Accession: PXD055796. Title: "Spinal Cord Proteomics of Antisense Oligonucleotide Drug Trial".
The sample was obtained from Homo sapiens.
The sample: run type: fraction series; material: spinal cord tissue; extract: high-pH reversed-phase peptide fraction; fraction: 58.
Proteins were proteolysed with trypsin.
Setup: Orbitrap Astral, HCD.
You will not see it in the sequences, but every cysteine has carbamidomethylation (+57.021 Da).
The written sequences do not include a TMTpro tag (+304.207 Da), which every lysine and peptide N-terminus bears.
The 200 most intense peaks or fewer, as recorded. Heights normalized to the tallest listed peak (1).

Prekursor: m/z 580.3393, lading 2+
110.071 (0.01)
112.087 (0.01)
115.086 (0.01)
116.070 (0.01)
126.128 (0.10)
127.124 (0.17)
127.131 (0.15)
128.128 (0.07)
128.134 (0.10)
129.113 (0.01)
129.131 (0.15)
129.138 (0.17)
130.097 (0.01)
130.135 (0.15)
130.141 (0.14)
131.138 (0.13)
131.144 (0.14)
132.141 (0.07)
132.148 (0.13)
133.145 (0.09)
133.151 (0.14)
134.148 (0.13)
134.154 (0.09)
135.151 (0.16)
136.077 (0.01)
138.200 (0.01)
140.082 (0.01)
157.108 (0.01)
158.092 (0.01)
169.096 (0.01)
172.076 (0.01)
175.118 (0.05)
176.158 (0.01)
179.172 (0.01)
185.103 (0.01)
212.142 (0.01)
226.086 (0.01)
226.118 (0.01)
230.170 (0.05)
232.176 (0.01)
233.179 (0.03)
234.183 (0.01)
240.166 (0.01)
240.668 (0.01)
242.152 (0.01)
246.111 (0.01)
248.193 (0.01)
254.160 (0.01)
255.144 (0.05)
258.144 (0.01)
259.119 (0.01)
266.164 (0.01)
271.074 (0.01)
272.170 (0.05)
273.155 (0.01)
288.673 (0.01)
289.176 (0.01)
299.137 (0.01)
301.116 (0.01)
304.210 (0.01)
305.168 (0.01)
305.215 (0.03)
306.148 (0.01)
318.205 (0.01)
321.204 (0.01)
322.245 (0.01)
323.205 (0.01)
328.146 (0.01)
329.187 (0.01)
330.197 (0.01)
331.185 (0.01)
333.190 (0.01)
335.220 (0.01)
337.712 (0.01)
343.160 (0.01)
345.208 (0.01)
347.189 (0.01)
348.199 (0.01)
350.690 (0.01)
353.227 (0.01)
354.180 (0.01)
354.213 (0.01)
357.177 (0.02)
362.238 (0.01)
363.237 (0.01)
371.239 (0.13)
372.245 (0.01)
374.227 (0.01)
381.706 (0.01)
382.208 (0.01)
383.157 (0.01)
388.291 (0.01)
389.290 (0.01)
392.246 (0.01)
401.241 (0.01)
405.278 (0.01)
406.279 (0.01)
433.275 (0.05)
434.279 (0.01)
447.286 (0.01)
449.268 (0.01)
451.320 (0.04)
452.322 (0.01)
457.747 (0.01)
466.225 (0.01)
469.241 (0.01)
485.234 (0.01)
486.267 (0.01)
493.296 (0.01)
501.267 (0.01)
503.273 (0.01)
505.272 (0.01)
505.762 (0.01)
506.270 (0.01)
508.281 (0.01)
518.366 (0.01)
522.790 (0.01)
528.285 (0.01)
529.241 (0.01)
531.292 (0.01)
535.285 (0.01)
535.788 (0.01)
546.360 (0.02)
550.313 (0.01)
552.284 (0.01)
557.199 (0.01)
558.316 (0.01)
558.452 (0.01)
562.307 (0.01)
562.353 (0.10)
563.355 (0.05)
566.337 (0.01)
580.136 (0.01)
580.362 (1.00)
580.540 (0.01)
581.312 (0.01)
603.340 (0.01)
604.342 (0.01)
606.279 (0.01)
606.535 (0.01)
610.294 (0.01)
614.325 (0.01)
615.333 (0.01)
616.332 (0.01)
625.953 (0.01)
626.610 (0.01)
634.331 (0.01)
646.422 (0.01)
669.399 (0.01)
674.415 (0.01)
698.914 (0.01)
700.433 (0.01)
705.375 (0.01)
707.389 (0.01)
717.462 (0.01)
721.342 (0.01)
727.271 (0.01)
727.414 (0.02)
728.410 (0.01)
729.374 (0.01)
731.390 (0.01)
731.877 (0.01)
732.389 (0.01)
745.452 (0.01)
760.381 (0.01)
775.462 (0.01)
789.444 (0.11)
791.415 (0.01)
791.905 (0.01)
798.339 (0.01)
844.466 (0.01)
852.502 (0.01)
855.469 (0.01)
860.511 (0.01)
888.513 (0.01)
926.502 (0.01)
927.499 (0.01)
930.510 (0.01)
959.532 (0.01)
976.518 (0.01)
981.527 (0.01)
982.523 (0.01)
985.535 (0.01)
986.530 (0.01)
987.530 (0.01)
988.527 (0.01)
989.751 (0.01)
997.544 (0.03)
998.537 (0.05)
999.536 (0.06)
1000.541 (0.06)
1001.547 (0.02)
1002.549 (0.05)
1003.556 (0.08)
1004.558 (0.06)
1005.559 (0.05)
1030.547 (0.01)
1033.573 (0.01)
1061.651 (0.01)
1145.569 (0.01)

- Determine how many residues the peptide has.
  It contains 7 residues.

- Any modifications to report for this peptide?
  No reportable modification.

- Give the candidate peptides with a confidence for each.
  QLQDVPR
Confidence: high

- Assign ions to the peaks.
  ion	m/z
y1	175.12
y2	272.17
y3	371.24
y4	486.27
y5	614.33
y6	727.41
b1	433.28
b2	546.36
b3	674.42
b4	789.44
b5	888.51
y1-H2O	157.11
y1-NH3	158.09
y2-H2O	254.16
y2-NH3	255.14
y3-H2O	353.23
y3-NH3	354.21
y4-NH3	469.24
a1	405.28
a2	518.37
a3	646.42
a5	860.51
int QDV	343.16
int LQD	357.18
imm(R-NH3)	112.09
imm(R)	129.11
intact tag	305.22
reporter ion	126.13
reporter ion	127.12
reporter ion	127.13
reporter ion	128.13
reporter ion	128.13
reporter ion	129.13
reporter ion	129.14
reporter ion	130.14
reporter ion	130.14
reporter ion	131.14
reporter ion	131.14
reporter ion	132.14
reporter ion	132.15
reporter ion	133.15
reporter ion	133.15
reporter ion	134.15
reporter ion	134.15
reporter ion	135.15
y3+i	372.25
b1+i	434.28
y5+i	615.33

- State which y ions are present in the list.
  y1, y2, y3, y4, y5 and y6.

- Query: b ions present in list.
  b1, b2, b3, b4 and b5.

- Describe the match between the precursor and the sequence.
  Error -3.5 ppm vs. calculated m/z 580.3414.

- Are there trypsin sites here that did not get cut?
  None.